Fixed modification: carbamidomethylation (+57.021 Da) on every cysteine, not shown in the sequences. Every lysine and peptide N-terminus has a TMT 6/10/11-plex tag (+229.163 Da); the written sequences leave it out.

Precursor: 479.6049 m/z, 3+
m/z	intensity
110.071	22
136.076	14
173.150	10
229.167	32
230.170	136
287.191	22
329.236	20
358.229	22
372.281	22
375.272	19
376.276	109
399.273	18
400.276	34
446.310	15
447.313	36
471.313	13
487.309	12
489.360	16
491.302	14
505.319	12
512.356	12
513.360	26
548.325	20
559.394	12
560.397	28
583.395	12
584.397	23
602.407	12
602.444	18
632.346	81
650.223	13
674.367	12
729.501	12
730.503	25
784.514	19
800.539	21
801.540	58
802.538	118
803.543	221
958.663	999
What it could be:
- VSTDLGSGDK	90%
PTMs: only the fixed ones | Elemental formula: C55[13C]8H107N13[15N]2O22 | Calculated monoisotopic mass: 1435.7924 Da | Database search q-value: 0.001 | Organism: Homo sapiens | Neutral mass: 1435.793 Da
What each peak is: intact tag = 230.170 | y1+ = 376.276 | b4+ = 632.346 | y3+ = 548.325 | b1+ = 329.236 | y2+ = 491.302 | y5-H2O+ = 674.367

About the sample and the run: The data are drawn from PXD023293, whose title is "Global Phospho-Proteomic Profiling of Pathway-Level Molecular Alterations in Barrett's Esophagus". Source species: Homo sapiens. Pilot study mapping proteome and phosphoproteome changes in Barrett's esophagus lesions versus paired adjacent normal squamous tissue and biopsies from non-Barrett's patients. Two cohorts of ten biopsies each (discovery, deeply fractionated; validation, shallow) were TMT-multiplexed, with phosphopeptide enrichment. Recorded for this sample: material: esophageal biopsy; multiplexed: Barrett's esophagus, paired adjacent normal and non-Barrett's control biopsies. Digestion protease: trypsin. MS used: Q Exactive HF-X. Multiply charged fragments may be listed at their singly charged m/z, since the data were charge-deconvoluted.